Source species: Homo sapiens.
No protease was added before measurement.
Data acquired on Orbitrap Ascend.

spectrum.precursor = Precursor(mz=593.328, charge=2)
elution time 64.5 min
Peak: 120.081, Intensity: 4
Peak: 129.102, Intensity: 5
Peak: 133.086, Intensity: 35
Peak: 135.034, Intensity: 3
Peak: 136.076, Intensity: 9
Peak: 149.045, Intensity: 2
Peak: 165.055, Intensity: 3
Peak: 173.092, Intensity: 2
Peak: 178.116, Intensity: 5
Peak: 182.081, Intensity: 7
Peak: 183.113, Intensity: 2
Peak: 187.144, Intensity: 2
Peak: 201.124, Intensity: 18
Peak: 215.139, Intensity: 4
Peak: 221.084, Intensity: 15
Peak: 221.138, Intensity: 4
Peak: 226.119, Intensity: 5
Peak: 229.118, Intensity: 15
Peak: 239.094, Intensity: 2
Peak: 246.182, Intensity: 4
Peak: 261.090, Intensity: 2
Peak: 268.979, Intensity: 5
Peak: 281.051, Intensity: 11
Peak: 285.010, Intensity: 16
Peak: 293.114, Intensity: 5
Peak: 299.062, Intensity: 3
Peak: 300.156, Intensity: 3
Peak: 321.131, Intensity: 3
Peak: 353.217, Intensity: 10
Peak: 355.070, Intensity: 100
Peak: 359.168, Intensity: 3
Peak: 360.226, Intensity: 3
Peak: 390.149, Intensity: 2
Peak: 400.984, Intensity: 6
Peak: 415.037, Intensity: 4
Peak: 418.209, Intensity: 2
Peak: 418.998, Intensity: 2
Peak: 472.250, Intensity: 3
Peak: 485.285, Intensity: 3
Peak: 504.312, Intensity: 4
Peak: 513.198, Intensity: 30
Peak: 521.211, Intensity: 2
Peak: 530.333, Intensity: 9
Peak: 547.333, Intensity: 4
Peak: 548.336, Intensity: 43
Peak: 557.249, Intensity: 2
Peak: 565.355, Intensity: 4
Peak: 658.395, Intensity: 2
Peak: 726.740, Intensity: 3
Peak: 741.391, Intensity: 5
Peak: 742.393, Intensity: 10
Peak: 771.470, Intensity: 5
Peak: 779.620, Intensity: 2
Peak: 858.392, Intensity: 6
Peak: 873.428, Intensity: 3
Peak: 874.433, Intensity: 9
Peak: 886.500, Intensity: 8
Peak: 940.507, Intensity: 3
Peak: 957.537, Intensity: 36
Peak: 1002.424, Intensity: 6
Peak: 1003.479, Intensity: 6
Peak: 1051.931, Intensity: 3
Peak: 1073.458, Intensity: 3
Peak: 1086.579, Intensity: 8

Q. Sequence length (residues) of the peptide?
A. Peptide length = 11 residues.

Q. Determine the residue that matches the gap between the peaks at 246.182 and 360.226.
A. The peaks are 114.044 apart, matching asparagine (N) with residue mass 114.043.

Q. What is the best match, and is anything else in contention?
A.
#1 VEADLQGLNKV [99%]

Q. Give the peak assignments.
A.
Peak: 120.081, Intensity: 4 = unassigned
Peak: 129.102, Intensity: 5 = unassigned
Peak: 133.086, Intensity: 35 = unassigned
Peak: 135.034, Intensity: 3 = unassigned
Peak: 136.076, Intensity: 9 = unassigned
Peak: 149.045, Intensity: 2 = unassigned
Peak: 165.055, Intensity: 3 = unassigned
Peak: 173.092, Intensity: 2 = unassigned
Peak: 178.116, Intensity: 5 = unassigned
Peak: 182.081, Intensity: 7 = unassigned
Peak: 183.113, Intensity: 2 = unassigned
Peak: 187.144, Intensity: 2 = unassigned
Peak: 201.124, Intensity: 18 = a2
Peak: 215.139, Intensity: 4 = unassigned
Peak: 221.084, Intensity: 15 = unassigned
Peak: 221.138, Intensity: 4 = unassigned
Peak: 226.119, Intensity: 5 = unassigned
Peak: 229.118, Intensity: 15 = b2
Peak: 239.094, Intensity: 2 = unassigned
Peak: 246.182, Intensity: 4 = y2
Peak: 261.090, Intensity: 2 = unassigned
Peak: 268.979, Intensity: 5 = unassigned
Peak: 281.051, Intensity: 11 = unassigned
Peak: 285.010, Intensity: 16 = unassigned
Peak: 293.114, Intensity: 5 = unassigned
Peak: 299.062, Intensity: 3 = unassigned
Peak: 300.156, Intensity: 3 = b3
Peak: 321.131, Intensity: 3 = unassigned
Peak: 353.217, Intensity: 10 = unassigned
Peak: 355.070, Intensity: 100 = unassigned
Peak: 359.168, Intensity: 3 = unassigned
Peak: 360.226, Intensity: 3 = y3
Peak: 390.149, Intensity: 2 = unassigned
Peak: 400.984, Intensity: 6 = unassigned
Peak: 415.037, Intensity: 4 = unassigned
Peak: 418.209, Intensity: 2 = unassigned
Peak: 418.998, Intensity: 2 = unassigned
Peak: 472.250, Intensity: 3 = unassigned
Peak: 485.285, Intensity: 3 = unassigned
Peak: 504.312, Intensity: 4 = unassigned
Peak: 513.198, Intensity: 30 = unassigned
Peak: 521.211, Intensity: 2 = unassigned
Peak: 530.333, Intensity: 9 = y5
Peak: 547.333, Intensity: 4 = unassigned
Peak: 548.336, Intensity: 43 = unassigned
Peak: 557.249, Intensity: 2 = unassigned
Peak: 565.355, Intensity: 4 = unassigned
Peak: 658.395, Intensity: 2 = y6
Peak: 726.740, Intensity: 3 = unassigned
Peak: 741.391, Intensity: 5 = unassigned
Peak: 742.393, Intensity: 10 = unassigned
Peak: 771.470, Intensity: 5 = y7
Peak: 779.620, Intensity: 2 = unassigned
Peak: 858.392, Intensity: 6 = unassigned
Peak: 873.428, Intensity: 3 = unassigned
Peak: 874.433, Intensity: 9 = unassigned
Peak: 886.500, Intensity: 8 = y8
Peak: 940.507, Intensity: 3 = y9-NH3
Peak: 957.537, Intensity: 36 = y9
Peak: 1002.424, Intensity: 6 = unassigned
Peak: 1003.479, Intensity: 6 = unassigned
Peak: 1051.931, Intensity: 3 = unassigned
Peak: 1073.458, Intensity: 3 = unassigned
Peak: 1086.579, Intensity: 8 = y10
Probable second peptide in the scan: RSDLPTAMEY (2+, m/z 591.78): y1 182.081, b3 359.168, b4 472.250, y4 513.198, b7 741.391